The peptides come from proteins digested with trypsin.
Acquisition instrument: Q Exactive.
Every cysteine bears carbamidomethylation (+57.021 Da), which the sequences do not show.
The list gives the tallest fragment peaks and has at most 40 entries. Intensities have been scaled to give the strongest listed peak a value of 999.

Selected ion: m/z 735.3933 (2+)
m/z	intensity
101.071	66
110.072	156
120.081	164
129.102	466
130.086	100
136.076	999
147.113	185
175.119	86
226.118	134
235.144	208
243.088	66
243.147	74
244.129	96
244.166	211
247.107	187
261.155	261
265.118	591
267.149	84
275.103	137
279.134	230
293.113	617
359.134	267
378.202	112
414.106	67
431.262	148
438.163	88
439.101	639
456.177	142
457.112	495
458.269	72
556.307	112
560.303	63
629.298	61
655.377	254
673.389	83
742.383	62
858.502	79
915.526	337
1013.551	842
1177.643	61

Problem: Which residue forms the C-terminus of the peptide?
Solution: Lysine [K].

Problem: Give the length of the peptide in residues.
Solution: 13 residues.

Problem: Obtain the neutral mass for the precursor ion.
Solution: Using (m/z − 1.00728) × 2, the mass is 1468.772 Da.

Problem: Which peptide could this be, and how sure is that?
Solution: EYYVGGKLEAVNK
Chance of being right: 90%

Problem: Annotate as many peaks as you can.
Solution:
  136.076 immonium Y
  293.113 b2
  265.118 a2
  129.102 y1-H2O
  915.526 y9
  261.155 y2
  655.377 y6-H2O
  147.113 y1
  431.262 y4
  456.177 b3
  275.103 b2-H2O
  130.086 y1-NH3
  244.129 y2-NH3
  438.163 b3-H2O
  673.389 y6
  858.502 y8
  243.147 y2-H2O
  458.269 y9²⁺
  560.303 y5

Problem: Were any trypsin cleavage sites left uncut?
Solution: No cut occurred after K7, so the count is 1.

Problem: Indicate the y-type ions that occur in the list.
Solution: y1, y2, y4, y5, y6, y8 and y9.